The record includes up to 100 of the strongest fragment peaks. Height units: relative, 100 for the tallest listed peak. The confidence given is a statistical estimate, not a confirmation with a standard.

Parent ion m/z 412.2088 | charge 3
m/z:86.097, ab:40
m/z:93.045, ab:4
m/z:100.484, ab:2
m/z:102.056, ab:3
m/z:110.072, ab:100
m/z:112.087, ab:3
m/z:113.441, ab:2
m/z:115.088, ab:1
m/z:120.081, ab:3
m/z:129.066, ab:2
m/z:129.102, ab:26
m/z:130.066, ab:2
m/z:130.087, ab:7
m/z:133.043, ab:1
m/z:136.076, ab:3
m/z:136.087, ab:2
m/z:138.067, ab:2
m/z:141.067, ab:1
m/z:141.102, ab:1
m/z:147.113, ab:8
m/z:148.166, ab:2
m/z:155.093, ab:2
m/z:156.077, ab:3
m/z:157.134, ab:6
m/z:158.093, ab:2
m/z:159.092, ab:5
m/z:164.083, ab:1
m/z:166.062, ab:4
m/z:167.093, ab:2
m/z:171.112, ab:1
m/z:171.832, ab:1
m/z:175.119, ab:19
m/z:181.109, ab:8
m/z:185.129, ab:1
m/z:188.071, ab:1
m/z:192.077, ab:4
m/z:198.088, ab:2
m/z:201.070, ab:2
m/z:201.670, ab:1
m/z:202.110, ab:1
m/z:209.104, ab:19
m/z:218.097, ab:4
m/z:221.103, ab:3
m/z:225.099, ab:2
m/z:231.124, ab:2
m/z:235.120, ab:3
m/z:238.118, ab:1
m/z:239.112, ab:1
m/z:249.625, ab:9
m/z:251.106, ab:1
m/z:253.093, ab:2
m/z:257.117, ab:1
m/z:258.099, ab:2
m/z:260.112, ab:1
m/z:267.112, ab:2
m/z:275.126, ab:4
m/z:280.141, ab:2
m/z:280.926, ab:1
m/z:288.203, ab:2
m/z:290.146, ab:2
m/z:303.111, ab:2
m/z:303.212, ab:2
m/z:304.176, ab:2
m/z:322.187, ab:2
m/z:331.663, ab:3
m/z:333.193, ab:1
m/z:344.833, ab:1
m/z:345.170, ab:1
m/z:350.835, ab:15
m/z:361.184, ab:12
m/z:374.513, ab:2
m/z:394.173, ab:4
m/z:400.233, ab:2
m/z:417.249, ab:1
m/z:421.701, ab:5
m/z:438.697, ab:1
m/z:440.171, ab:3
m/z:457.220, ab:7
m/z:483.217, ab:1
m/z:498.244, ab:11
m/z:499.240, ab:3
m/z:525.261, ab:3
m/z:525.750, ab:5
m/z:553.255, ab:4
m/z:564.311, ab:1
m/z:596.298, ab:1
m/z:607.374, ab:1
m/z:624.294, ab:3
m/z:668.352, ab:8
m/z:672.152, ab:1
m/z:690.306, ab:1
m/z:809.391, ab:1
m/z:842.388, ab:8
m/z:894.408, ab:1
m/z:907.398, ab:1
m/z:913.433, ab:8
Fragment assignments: 175.119 [y1], 290.146 [y2], 361.184 [y3], 498.244 [y4], 249.625 [y4++], 668.352 [y6], 842.388 [y7], 421.701 [y7++], 913.433 [y8], 457.220 [y8++], 525.750 [y9++], 350.835 [y9+++], 374.513 [y10+++], 185.129 [b2], 322.187 [b3], 624.294 [b6], 158.093 [y1-NH3], 304.176 [b3-H2O], 157.134 [a2], 596.298 [a6], 171.112 [int(GL)], 181.109 [int(AH-CO)], 209.104 [int(AH)], 280.141 [int(AHA)], 303.111 [int(AC[Propionamide]G)], 440.171 [int(HAC[Propionamide]G)], 86.097 [imm. L/I], 110.072 [imm. H], 112.087 [imm. R-NH3]
Possible peptides:
* IAHAC[Propionamide]GLHADR | 90%
Calculated mass: 1233.6037 Da | Error: +0.7 ppm | Intensity explained: 64% | Bond coverage: 10 of 10 | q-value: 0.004 | Measured neutral mass: 1233.605 Da | Stretches of unproven order: none

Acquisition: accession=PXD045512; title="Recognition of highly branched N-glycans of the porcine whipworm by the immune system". The biological source of the sample is Trichuris suis. Protease: trypsin. Measured on Q Exactive.